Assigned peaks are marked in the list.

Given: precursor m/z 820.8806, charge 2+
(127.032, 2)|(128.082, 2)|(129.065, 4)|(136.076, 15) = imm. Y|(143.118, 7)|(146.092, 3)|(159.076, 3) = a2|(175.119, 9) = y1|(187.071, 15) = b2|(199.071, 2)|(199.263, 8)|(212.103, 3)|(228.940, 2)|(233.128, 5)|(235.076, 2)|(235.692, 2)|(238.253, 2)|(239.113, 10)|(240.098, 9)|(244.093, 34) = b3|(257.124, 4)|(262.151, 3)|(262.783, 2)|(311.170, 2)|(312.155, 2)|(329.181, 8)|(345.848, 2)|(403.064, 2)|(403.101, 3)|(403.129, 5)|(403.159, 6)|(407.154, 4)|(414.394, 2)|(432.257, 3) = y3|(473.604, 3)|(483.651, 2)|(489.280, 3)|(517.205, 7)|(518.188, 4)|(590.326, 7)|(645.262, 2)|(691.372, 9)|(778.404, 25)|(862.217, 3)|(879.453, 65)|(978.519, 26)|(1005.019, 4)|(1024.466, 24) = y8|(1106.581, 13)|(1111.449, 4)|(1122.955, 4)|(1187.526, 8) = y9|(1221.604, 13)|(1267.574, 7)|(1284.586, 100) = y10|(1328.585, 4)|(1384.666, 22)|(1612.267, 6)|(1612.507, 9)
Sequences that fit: {"DAGIPYGNEEYKER": "very high"}
Mods: none
Chemical formula: C71H105N19O26
Precursor mass error: -0.7 ppm
Bonds covered: 7 of 13
Protein's organism: Schistosoma mansoni
Observed mass: 1639.747 Da
Stretches of unproven order: D1-A2, G7-Y11, K12-E13

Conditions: The material is from Schistosoma mansoni. Sample details: material: esophageal fragment of adult worm; time: adult, 45 days after mouse infection. Proteins were digested with trypsin. Instrument | Q Exactive HF.